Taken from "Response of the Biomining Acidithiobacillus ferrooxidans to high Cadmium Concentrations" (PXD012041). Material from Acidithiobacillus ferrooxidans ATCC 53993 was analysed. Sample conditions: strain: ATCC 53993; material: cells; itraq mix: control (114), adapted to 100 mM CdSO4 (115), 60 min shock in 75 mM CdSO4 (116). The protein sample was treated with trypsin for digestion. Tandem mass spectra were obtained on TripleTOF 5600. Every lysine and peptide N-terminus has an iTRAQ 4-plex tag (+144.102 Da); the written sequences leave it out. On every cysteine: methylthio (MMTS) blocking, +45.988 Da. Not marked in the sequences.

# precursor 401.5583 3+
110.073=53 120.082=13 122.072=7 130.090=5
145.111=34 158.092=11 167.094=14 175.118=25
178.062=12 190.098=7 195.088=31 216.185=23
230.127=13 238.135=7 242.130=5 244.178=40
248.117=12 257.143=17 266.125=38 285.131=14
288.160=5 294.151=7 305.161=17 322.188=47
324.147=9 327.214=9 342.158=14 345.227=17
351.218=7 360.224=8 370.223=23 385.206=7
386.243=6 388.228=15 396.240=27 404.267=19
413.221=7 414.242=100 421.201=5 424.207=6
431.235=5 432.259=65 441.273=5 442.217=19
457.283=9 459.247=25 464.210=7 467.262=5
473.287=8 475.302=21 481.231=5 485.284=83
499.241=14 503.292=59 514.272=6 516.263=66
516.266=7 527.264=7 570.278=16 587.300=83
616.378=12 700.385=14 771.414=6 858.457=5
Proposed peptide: VTSALAGHFR, 99%
Mods: only the fixed ones; Molecular formula: C51[13C]3H87N16[15N]O14; Explained intensity: 72%; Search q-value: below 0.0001; Source protein: Large ribosomal subunit protein uL3 (rplC, B5ELX9); Taxon: Acidithiobacillus ferrooxidans
Ions assigned:
110.073,Imm-H
120.082,Imm-F
158.092,y(1)-NH3
167.094,int(GH-CO)
175.118,y(1)
195.088,int(GH)
216.185,a(1)
230.127,y(3)^2+
244.178,b(1)
266.125,int(AGH)
294.151,y(5)^2+
305.161,y(2)-NH3
322.188,y(2)
327.214,b(2)-H2O
342.158,int(GHF)
345.227,b(2)
404.267,a(3)
414.242,b(3)-H2O
432.259,b(3)
442.217,y(3)-NH3
459.247,y(3)
475.302,a(4)
485.284,b(4)-H2O
499.241,y(4)-NH3
503.292,b(4)
516.266,y(4)
570.278,y(5)-NH3
587.300,y(5)
616.378,b(5)
700.385,y(6)
771.414,y(7)
858.457,y(8)